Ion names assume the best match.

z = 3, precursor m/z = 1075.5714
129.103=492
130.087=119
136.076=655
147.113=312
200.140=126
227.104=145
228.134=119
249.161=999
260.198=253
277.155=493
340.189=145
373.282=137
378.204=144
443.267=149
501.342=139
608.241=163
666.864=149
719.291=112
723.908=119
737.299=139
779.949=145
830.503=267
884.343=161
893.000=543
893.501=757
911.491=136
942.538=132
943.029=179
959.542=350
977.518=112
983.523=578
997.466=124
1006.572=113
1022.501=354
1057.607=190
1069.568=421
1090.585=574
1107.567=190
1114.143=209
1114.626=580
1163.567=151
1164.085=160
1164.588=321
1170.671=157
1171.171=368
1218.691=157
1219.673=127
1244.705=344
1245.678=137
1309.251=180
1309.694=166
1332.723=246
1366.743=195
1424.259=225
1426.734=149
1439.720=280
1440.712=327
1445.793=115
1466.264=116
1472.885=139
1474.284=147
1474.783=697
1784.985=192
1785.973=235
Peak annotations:
147.11	y1
260.20	y2
373.28	y3
501.34	y5
830.50	y8
959.54	y9
1090.59	y10
1218.69	y11
1332.72	y12
666.86	y12^2
1445.79	y13
779.95	y14^2
1784.99	y16
893.00	y16^2
942.54	y17^2
1006.57	y18^2
1114.63	y20^2
1171.17	y21^2
1244.71	y22^2
1366.74	y24^2
1424.26	y25^2
1474.78	y26^2
983.52	y26^3
277.16	b2
378.20	b3
737.30	b6
997.47	b8
1440.71	b12
1426.73	b25^2
129.10	y1-18
130.09	y1-17
1466.26	y26-17^2
719.29	b6-18
249.16	a2
1069.57	p-18^3
200.14	internal-IN-28
227.10	internal-PE
228.13	internal-IN
340.19	internal-PEI
136.08	immonium Y
893.50	y16^2 iso1
First choice: YLTDDEFIN[Deamidated]TKVPEIINKMESELGALIK, 50%; else YLTDDEFINTKVPEIINKMESELGALIK with an M+1 precursor, 40%
Either deamidation, or the instrument picked a heavier isotope.
Organism: Methanococcus maripaludis | Neutral mass: 3223.692 Da

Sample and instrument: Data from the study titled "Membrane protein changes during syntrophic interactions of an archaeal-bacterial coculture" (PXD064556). The study covers Nitratidesulfovibrio vulgaris str. Hildenborough and Methanococcus maripaludis S2. The study examines how membrane proteins change when the methanogenic archaeon Methanococcus maripaludis grows in syntrophic coculture with the bacterium Desulfovibrio vulgaris. Monocultures of each partner and cocultures were grown anaerobically in CCMA medium to stationary phase, in 5 biological replicates each, and analysed by label-free proteomics. The sample: treatment: monoculture; material: whole cells; medium: CCMA medium, anaerobic, 37 °C; time: stationary phase. The proteins were cleaved with trypsin. The measurements used Orbitrap Exploris 480 as the mass spectrometer and HCD for fragmentation.